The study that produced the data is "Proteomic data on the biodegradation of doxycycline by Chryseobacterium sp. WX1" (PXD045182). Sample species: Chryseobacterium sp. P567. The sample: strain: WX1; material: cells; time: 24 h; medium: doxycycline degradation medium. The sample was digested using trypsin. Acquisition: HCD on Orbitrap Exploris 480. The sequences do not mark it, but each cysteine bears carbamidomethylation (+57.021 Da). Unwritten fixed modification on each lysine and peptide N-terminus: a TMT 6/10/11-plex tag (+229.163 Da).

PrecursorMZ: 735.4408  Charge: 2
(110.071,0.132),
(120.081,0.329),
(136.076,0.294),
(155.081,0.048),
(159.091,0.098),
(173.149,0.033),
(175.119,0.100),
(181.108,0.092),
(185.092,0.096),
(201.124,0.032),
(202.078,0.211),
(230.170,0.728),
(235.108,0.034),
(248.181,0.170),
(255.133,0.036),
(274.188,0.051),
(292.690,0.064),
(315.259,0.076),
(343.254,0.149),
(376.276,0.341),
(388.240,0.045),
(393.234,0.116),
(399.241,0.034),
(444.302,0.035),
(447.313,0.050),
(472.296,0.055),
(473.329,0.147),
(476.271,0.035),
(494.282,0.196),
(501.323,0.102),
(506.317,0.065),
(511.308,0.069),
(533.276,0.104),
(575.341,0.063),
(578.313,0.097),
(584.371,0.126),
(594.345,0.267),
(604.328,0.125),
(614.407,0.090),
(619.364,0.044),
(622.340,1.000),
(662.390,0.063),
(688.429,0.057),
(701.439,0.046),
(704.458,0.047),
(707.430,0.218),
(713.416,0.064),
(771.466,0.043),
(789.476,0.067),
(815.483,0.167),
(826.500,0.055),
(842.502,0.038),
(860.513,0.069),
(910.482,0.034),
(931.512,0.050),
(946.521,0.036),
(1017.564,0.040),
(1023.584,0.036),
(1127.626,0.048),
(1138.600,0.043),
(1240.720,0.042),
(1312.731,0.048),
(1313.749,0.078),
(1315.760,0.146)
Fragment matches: 376.276 = y1; 447.313 = y2; 704.458 = y5; 1127.626 = y8; 343.254 = b1; 472.296 = b2; 619.364 = b3; 910.482 = b6; 1023.584 = b7; 315.259 = a1; 444.302 = a2; 120.081 = immonium F; 230.170 = cleaved tag
First choice: LEFFGSLAK
How sure: 85%
Other candidates: none
Modified residues: only the fixed ones; Formula: C65[13C]8H114N12[15N]2O17; Calculated mass: 1468.8695 Da; Termini: one end was not made by the enzyme; Residues the ladder does not order: G5-S6